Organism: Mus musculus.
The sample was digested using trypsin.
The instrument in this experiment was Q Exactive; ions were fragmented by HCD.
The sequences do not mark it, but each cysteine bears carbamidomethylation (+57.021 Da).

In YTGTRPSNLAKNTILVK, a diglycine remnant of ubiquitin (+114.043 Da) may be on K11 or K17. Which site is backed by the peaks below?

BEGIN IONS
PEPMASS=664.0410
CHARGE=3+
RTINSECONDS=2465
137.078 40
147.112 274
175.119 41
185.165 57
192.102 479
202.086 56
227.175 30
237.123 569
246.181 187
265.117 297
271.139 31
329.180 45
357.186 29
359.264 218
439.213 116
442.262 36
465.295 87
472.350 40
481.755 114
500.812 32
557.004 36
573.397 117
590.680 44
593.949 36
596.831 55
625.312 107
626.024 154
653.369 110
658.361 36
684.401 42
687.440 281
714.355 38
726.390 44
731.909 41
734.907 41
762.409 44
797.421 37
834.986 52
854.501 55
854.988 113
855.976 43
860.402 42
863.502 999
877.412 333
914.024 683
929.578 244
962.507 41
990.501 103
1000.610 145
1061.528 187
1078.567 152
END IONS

K11 is the modified position, so the peptide reads YTGTRPSNLAK(+114.04)NTILVK. y1+ at 147.112, y2+ at 246.181 and y3+ at 359.264: consistent with K11, not with K17.

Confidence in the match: near certain
Peaks accounted for: 863.502 is y15++, 914.024 is y16++, 237.123 is a2+, 877.412 is b8+, 265.117 is b2+, 687.440 is y6+, 147.112 is y1+, 929.578 is y7+, 359.264 is y3+, 1061.528 is b10+, 246.181 is y2+, 1000.610 is y8+, 573.397 is y5+, 439.213 is b8++, 854.988 is y15-NH3++, 990.501 is b9+, 465.295 is y7++, 854.501 is y15-H2O++, 834.986 is y14++, 329.180 is int(NTI), 860.402 is b8-NH3+, 962.507 is a9+, 472.350 is y4+, 658.361 is prec-NH3+++, 500.812 is y8++, 227.175 is int(IL), 357.186 is int(K(+114.04)N)